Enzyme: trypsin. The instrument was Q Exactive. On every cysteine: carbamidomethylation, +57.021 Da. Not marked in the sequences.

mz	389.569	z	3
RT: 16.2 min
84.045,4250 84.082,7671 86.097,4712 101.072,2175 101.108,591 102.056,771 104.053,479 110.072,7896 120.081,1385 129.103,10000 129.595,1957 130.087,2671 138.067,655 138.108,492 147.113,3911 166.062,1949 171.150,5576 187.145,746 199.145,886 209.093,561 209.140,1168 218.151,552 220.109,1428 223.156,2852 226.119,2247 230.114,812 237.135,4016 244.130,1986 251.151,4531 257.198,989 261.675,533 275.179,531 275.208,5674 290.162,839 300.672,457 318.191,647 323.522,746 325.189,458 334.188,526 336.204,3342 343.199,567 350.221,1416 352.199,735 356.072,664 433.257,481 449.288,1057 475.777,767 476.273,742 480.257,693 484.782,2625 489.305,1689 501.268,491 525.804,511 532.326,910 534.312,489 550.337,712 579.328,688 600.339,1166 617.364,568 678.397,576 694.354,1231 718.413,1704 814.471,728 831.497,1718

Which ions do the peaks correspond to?
y1 +K = 147.11, y2 +K = 275.21, y2++ = 138.11, y4 +VD = 489.31, y5 +Q = 617.36, y6 +T = 718.41, y7 +L = 831.50, y8++ +H = 484.78, y8+++ = 323.52, y9++ +V = 534.31, b2 +VV = 199.15, b3 +H = 336.20, b4 +L = 449.29, b5 +T = 550.34, b6 +Q = 678.40, y1-H2O = 129.10, y1-NH3 = 130.09, y2-H2O = 257.20, y2-NH3++ = 129.60, y5-NH3 = 600.34, y5-NH3++ = 300.67, y7-NH3 = 814.47, y8-H2O++ = 475.78, y8-NH3++ = 476.27, y9-NH3++ = 525.80, b3-H2O = 318.19, b5-H2O = 532.33, a2 = 171.15, internal VH-CO = 209.14, internal HL-CO = 223.16, internal TQ = 230.11, internal VH = 237.14, internal DK = 244.13, internal HL = 251.15, internal LTQ-H2O = 325.19, internal HLT-H2O = 334.19, internal LTQ = 343.20, internal VHL = 350.22, internal HLT = 352.20, internal HLTQ = 480.26, Imm-Q-NH3 = 84.05, Imm-K-NH3 = 84.08, Imm-L/I = 86.10, Imm-Q = 101.07, Imm-K = 101.11, Imm-H = 110.07

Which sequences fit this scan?
#1 VVHLTQVDKK (confidence 99%)